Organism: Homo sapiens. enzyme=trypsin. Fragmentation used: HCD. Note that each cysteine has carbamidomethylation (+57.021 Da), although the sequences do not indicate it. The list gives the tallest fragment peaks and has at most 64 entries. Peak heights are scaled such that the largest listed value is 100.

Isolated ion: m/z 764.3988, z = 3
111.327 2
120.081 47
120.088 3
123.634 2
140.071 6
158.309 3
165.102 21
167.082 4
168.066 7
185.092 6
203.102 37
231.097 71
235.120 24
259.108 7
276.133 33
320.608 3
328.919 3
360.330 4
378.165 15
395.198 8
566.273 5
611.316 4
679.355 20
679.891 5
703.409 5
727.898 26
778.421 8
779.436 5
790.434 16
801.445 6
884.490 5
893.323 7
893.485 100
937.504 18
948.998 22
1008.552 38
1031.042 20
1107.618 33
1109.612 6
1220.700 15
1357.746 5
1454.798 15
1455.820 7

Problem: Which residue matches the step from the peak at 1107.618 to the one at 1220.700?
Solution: That is a gap of 113.082, so it matches leucine or isoleucine (L/I) (residue mass 113.084).

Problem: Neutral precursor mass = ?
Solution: Computed: 2290.175 Da. Method: (m/z − 1.00728) × 3.

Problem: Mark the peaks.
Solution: 703.409 y(6), 790.434 y(7) +S, 937.504 y(8) +F, 1008.552 y(9) +A, 1107.618 y(10) +V, 1220.700 y(11) +L, 1357.746 y(12) +H, 1454.798 y(13) +P, 727.898 y(13)^2, 801.445 y(14)^2 +F, 893.485 y(16)^2 +PS, 1031.042 y(18)^2 +FQ, 231.097 b(2) +TE, 378.165 b(3) +F, 884.490 y(16)-H2O^2, 948.998 y(17)-NH3^2, 203.102 a(2), 167.082 internal PS-H2O, 185.092 internal PS, 235.120 internal PH, 276.133 internal FQ, 566.273 internal PSFPH, 679.355 internal PSFPHL, 120.081 immonium F

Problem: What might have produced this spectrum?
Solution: TEFQPSFPHLVAFSSSQLLR
Certainty: 99%
Alternatives: none

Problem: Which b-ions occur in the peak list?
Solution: b2 and b3.